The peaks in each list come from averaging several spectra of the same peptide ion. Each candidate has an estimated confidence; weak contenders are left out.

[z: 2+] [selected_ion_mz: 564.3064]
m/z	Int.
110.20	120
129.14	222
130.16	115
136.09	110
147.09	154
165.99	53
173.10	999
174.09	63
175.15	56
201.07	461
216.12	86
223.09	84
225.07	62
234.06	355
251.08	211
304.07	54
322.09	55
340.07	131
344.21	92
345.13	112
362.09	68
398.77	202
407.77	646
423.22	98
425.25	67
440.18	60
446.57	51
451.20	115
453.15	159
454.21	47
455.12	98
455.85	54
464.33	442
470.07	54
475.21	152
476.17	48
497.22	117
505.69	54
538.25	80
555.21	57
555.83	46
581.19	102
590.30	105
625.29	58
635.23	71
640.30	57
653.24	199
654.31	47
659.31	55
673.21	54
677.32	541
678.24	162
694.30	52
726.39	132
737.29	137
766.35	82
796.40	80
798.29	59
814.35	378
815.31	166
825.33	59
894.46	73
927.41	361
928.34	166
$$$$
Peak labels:
- 147.09: y1
- 234.06: y2
- 362.09: y3
- 475.21: y4
- 590.30: y5
- 677.32: y6
- 814.35: y7
- 407.77: y7^2
- 927.41: y8
- 464.33: y8^2
- 201.07: b2
- 451.20: b4
- 538.25: b5
- 653.24: b6
- 766.35: b7
- 894.46: b8
- 129.14: y1-H2O
- 216.12: y2-H2O
- 344.21: y3-H2O
- 345.13: y3-NH3
- 659.31: y6-H2O
- 398.77: y7-H2O^2
- 635.23: b6-H2O
- 173.10: a2
- 423.22: a4
- 625.29: a6
- 555.21: precursor-H2O^2
- 476.17: y4 13C
- 654.31: b6 13C
- 678.24: y6 13C
- 815.31: y7 13C
- 928.34: y8 13C
Proposed peptide: SILHSDIQSK, probability 0.99
Calculated monoisotopic mass: 1126.5982 Da

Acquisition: Sample: Zea mays. Fragmentation = HCD. Fragment masses are of low resolution, good to about 0.5 m/z.